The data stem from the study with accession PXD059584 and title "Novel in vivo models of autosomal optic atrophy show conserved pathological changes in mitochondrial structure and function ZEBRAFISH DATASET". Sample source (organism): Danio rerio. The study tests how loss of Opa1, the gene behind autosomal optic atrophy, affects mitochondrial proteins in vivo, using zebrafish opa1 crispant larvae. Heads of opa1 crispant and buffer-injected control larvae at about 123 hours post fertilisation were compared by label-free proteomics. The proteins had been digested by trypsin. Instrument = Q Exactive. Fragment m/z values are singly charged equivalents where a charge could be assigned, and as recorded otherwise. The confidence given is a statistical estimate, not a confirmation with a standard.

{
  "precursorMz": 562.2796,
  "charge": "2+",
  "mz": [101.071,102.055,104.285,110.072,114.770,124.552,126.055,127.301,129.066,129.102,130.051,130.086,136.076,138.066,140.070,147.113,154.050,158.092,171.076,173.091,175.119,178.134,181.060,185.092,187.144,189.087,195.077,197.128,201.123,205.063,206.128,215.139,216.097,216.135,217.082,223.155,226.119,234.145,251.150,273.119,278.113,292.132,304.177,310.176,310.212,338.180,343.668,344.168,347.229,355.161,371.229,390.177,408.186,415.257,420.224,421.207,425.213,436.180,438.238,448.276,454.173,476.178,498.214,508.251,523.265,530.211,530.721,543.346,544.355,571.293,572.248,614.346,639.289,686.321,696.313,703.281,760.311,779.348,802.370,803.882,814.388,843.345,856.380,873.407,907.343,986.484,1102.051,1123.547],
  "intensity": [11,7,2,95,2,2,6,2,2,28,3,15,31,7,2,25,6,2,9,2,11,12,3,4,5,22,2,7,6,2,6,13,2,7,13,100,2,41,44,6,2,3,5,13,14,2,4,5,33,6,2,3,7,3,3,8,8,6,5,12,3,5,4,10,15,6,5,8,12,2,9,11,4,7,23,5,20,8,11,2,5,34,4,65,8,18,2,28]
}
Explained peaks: 101.07 is imm Q, 110.07 is imm H, 129.10 is y1-H2O, 130.09 is y1-NH3, 136.08 is imm Y, 147.11 is y1, 223.16 is a2, 251.15 is b2, 273.12 is int ASN, 278.11 is int NY, 292.13 is int YQ, 304.18 is b3-H2O, 310.18 is y2, 343.67 is b6^2, 420.22 is y3-H2O, 421.21 is y3-NH3, 436.18 is int ASNY, 438.24 is y3, 523.27 is b5, 686.32 is b6, 802.37 is y6, 814.39 is b7, 856.38 is y7-NH3, 873.41 is y7, 986.48 is y8, 1123.55 is prec
Best hit: HIASNYQYK
ID confidence: confident, 99%
Competing matches: none
Formula: C51H74N14O15 | Calculated monoisotopic mass: 1122.5458 Da | Protein match: Nebulin isoform X1 (neb, A0AC58GGB3) | Organism: Danio rerio | Order not shown by the fragments: S4-N5